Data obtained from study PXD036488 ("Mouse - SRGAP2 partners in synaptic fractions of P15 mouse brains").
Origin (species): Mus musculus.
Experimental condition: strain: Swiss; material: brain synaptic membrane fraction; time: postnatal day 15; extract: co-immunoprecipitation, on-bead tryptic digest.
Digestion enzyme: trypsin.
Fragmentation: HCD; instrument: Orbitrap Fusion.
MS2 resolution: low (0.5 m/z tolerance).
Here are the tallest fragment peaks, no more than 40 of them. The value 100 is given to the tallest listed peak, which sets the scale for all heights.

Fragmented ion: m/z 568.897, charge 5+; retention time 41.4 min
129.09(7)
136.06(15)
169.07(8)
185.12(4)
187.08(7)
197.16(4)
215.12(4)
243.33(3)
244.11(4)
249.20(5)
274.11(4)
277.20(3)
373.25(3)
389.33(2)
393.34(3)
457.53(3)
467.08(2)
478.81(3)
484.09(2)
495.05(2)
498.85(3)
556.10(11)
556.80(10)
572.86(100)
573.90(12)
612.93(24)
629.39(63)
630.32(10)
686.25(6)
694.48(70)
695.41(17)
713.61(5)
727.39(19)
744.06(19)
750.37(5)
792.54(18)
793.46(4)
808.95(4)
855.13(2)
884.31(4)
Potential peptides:
* RRAWNTEDDLPVYLARPGSAAQTPR 0.90
Mods: none
Calculated mass: 2839.4478 Da
Share of listed intensity explained: 73%
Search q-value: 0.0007
Protein match: Dihydropyrimidinase-related protein 1 (Crmp1, Q6P1J1)
Fragment matches: 129.09 (a(1)); 136.06 (imm Y); 187.08 (y(3)++); 373.25 (y(3)); 393.34 (b(6)++); 556.80 (y(11)++); 572.86 (b(9)++); 612.93 (y(12)++); 629.39 (b(10)++); 694.48 (y(13)++); 727.39 (b(12)++); 744.06 (y(14)++); 792.54 (y(15)++); 808.95 (b(13)++)